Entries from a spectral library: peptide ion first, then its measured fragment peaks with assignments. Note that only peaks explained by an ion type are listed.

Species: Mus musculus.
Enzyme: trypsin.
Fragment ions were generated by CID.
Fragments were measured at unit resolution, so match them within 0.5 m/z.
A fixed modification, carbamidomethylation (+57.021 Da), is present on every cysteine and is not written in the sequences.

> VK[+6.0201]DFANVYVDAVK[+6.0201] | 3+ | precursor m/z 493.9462
235.16 / 6 y2-NH3
341.16 / 7 b6²⁺
350.93 / 18 y6²⁺
390.85 / 25 b7²⁺
400.37 / 5 y7²⁺
438.21 / 24 y4
439.38 / 7 y4 isotope
472.25 / 15 b8²⁺
537.31 / 60 y5
538.35 / 14 y5 isotope
567.27 / 8 b5
664.44 / 8 b12²⁺
681.35 / 26 b6
682.42 / 9 b6 isotope
700.39 / 100 y6
701.30 / 38 y6 isotope
780.38 / 12 b7
Certainty: firm, 99%

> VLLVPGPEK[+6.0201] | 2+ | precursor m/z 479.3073
185.23 / 30 a2
213.12 / 41 b2
326.24 / 26 b3
397.24 / 13 a4
425.30 / 41 b4
426.35 / 14 b4 isotope
436.26 / 2 y4
522.32 / 2 b5
533.28 / 79 y5
534.24 / 13 y5 isotope
632.33 / 34 y6
633.31 / 4 y6 isotope
745.45 / 100 y7
746.44 / 38 y7 isotope
858.63 / 2 y8
Certainty: firm, 99%

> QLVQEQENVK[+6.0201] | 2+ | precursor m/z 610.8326
495.23 / 23 y4
496.34 / 9 y4 isotope
602.00 / 100 precursor-H2O²⁺
623.36 / 22 y5
624.29 / 9 y5 isotope
752.33 / 34 y6
753.25 / 9 y6 isotope
827.39 / 9 a7
838.34 / 10 b7-NH3
863.29 / 7 y7-NH3
979.42 / 18 y8
1051.46 / 9 b9-NH3
Certainty: firm, 99%